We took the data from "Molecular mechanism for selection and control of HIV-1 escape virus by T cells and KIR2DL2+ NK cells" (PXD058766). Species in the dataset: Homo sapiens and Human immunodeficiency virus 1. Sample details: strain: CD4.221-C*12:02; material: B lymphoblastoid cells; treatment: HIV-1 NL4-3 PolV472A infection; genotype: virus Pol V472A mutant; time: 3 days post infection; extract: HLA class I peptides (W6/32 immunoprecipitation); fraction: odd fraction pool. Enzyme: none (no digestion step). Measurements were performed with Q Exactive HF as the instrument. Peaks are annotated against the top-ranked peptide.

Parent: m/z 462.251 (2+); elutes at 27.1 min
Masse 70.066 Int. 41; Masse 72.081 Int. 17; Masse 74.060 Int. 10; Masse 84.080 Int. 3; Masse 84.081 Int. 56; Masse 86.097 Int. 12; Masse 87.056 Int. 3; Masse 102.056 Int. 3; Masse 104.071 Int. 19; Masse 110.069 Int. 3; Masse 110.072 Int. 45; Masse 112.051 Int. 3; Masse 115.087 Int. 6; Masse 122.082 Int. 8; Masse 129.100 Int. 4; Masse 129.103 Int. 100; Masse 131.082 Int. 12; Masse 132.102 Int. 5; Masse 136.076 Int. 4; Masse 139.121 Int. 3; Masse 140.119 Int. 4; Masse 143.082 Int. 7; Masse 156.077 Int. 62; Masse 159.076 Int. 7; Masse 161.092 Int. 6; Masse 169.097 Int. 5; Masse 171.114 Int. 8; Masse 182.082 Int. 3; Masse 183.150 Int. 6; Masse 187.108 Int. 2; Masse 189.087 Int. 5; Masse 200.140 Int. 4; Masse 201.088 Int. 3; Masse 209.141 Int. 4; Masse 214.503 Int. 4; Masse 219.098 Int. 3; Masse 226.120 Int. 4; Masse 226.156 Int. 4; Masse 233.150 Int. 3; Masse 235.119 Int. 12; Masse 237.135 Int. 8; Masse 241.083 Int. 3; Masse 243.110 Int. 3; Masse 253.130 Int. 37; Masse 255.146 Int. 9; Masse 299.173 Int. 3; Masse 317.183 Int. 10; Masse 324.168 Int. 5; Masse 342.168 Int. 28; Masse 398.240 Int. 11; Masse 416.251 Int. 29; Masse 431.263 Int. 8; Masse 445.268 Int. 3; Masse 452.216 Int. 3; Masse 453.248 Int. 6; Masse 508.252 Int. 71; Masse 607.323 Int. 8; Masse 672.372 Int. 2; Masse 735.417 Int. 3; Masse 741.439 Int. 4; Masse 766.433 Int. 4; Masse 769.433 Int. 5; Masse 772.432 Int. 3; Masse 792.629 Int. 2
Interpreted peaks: imm P at 70.066; imm V at 72.081; a1 at 74.060; imm K-17 at 84.081; imm H at 110.072; internal SA-28 at 131.082; y1 at 156.077; internal SA at 159.076; a2 at 161.092; internal AP at 169.097; b2 at 189.087; y2-18 at 235.119; y2 at 253.130; b3-18 at 299.173; b3 at 317.183; y3 at 324.168; b4-18 at 398.240; b4 at 416.251; prec-18^2+ at 453.248; y5 at 508.252; y6 at 607.323; y7 at 735.417
Assignment: TSKVPSAPH
Reliability: 0.99
PTMs: none; Elemental formula: C40H66N12O13; Matched intensity: 59%; Source protein: Guanine nucleotide-binding protein-like 3-like protein (GNL3L, Q9NVN8); Residues: 37-45; Measured neutral mass: 922.487 Da